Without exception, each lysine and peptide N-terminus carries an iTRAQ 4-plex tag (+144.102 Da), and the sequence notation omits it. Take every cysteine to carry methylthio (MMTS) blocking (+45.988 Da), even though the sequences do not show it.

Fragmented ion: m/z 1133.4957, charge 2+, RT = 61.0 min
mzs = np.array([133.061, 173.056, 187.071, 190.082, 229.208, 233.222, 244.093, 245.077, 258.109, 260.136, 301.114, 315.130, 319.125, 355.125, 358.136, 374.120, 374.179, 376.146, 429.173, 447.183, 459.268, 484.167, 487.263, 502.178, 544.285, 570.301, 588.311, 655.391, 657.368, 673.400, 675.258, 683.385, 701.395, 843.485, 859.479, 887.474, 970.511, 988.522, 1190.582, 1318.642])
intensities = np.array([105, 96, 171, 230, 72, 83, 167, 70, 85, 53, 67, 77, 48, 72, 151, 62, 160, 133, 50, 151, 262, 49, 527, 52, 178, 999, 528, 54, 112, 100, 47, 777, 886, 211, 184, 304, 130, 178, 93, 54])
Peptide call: DNLTLWTSDQQDEEAGEGN
Certainty: 99%
Molecular formula: C90[13C]3H140N25[15N]O40
Monoisotopic mass: 2264.9791 Da
Precursor mass error: -1.0 ppm
Matched intensity: 89%
Protein: 14-3-3 protein eta (Ywhah, P68510)
Position in protein: 228-246
Stretches of unproven order: S8-D9, Q11-E14
Marked peaks:
  133.061 y1
  173.056 y2-NH3
  187.071 internal GE
  190.082 y2
  244.093 internal DQ
  245.077 internal DE
  258.109 internal EAG
  260.136 b1
  301.114 y3-H2O
  315.130 internal AGEG
  319.125 y3
  358.136 y4-H2O
  374.120 internal DEE
  374.179 b2
  376.146 y4
  429.173 y5-H2O
  447.183 y5
  459.268 a3
  487.263 b3
  502.178 internal QDEE
  570.301 b4-H2O
  588.311 b4
  673.400 a5
  683.385 b5-H2O
  701.395 b5
  859.479 a6
  887.474 b6
  970.511 b7-H2O
  988.522 b7
  1190.582 b9
  1318.642 b10

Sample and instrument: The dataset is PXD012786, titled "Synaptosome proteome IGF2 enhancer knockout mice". organism=Mus musculus. Conditions of this sample: strain: 129S1 background; material: striatal synaptosomes; itraq channels: wild type and Igf2 enhancer knockout striatum pools. The enzyme used for digestion was trypsin. The data come from Q Exactive.